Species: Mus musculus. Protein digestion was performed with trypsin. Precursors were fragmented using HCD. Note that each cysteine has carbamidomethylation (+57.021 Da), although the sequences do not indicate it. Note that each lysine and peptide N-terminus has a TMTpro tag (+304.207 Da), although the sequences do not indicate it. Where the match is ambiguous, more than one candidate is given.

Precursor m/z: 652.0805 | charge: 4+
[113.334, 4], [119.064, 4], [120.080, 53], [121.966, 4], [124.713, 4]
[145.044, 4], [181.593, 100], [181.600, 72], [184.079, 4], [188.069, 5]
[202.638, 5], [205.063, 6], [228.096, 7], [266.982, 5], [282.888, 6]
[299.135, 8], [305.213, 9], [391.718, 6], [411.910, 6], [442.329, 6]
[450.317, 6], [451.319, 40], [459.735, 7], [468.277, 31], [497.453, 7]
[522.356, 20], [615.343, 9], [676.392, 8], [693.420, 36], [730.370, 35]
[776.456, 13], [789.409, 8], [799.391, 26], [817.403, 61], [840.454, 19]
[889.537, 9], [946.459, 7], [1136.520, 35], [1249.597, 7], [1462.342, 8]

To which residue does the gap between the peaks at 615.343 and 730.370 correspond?
Measured gap 115.027 versus residue mass 115.027: a match to aspartate (D).

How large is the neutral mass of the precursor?
With 1.00728 as the proton mass, (m/z − 1.00728) × 4 = 2604.293 Da.

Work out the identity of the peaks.
451.319	y1
522.356	y2
693.420	y4
840.454	y5
468.277	b1
615.343	b2
730.370	b3
817.403	b4
1136.520	b7
1249.597	b8
676.392	y4-NH3
776.456	y5-CH4SO
889.537	y6-CH4SO
799.391	b4-H2O
946.459	b5-H2O
789.409	a4
205.063	M[+15.9949]G internal
120.080	Imm-F
305.213	whole tag

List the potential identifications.
- YFDSFGDLSSASAIM[+15.9949]GNAK (0.99)

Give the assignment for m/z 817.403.
The ion at m/z 817.403 is b4, corresponding to the first 4 residues (YFDS), charge 1+.